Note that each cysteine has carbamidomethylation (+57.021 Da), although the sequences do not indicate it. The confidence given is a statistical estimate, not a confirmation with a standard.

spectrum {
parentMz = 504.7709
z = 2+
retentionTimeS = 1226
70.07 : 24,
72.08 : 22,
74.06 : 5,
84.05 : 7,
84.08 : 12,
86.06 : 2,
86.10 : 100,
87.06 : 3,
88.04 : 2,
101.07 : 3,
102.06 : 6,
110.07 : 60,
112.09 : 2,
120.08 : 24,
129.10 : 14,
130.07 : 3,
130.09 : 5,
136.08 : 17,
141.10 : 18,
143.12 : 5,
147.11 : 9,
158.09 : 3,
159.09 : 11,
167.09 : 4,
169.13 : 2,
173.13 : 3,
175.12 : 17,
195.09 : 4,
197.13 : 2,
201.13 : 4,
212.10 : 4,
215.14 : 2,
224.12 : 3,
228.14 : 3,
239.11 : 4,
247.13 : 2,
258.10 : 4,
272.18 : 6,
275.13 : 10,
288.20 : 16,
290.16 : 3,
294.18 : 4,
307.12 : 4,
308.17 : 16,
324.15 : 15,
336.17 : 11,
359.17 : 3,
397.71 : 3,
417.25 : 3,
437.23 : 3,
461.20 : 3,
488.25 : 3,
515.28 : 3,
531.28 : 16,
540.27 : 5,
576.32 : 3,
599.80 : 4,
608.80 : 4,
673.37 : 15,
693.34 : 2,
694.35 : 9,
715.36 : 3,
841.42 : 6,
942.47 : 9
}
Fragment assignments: y1+ 147.11 | y2+ 294.18 | y5+ 576.32 | y6+ 673.37 | b3+ 336.17 | b7+ 715.36 | y1-H2O+ 129.10 | y1-NH3+ 130.09 | y4-NH3+ 488.25 | a3+ 308.17 | internal GH-CO 167.09 | internal GH 195.09 | internal PN 212.10 | imm(P) 70.07 | imm(K-NH3) 84.08 | imm(L/I) 86.10 | imm(N) 87.06 | imm(H) 110.07 | imm(F) 120.08
Likeliest peptide: [Formyl]-IGHPAPNFK
Posterior probability: 0.25
Lower-ranked matches: none found

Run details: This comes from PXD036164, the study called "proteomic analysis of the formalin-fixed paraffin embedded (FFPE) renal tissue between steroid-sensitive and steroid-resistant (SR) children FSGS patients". The analysed material came from Homo sapiens. Experimental condition: material: kidney biopsy, formalin-fixed paraffin-embedded; clinical group: focal segmental glomerulosclerosis (children). The enzyme used for digestion was trypsin. The instrument was Q Exactive HF, and the fragmentation method was HCD.